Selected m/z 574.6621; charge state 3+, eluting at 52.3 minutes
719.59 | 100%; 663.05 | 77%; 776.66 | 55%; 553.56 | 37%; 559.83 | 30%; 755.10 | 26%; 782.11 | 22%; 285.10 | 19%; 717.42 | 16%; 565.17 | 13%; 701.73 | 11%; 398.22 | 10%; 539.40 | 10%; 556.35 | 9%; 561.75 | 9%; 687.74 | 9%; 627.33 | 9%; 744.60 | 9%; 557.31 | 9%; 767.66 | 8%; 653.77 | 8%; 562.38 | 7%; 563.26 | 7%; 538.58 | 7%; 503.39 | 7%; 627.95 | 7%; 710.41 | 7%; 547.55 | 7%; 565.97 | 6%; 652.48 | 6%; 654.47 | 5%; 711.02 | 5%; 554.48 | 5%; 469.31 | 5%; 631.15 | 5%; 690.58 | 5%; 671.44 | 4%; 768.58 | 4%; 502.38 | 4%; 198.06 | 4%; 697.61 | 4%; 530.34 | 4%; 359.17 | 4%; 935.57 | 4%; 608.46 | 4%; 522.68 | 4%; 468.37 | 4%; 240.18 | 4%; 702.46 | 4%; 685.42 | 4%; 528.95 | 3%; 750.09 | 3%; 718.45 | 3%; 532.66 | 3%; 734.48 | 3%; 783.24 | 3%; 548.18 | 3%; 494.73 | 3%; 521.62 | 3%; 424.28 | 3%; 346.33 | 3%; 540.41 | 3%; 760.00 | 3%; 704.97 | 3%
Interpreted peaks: {"y7": 717.42, "y10++ +TGK": 502.38, "y12++ +IH": 627.33, "y13++ +A": 663.05, "y14++ +I": 719.59, "y15++ +N": 776.66, "b2 +(cam)-IN": 285.10, "b3 +I": 398.22, "b4 +A": 469.31, "b9++": 503.39, "b10++ +P(ox)": 559.83, "b14++": 760.00, "y11-H2O++": 561.75, "y7 M+1": 718.45}
Sequences that fit:
#1 (cam)-INIAIHTGKP(ox)GMVIGK (confidence 65%)
#2 (cam)-INIAIHTGKPGM(ox)VIGK (confidence 25%)
Protein: Small ribosomal subunit protein uS3 (rpsC, A6QJ86)
Position in protein: 63-78
Taxon: Staphylococcus aureus
Neutral mass: 1720.964 Da

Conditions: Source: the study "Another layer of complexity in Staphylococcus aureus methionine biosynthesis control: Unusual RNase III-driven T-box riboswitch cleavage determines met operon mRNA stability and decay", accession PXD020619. The specimen is from Staphylococcus aureus subsp. aureus str. Newman. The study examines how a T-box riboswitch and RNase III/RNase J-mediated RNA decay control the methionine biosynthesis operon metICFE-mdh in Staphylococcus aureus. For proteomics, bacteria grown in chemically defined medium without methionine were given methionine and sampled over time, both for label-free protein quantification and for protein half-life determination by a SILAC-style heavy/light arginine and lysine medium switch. Cleavage enzyme: trypsin. Precursor fragmentation: CID. The fragment scans are low resolution (about ±0.5 m/z).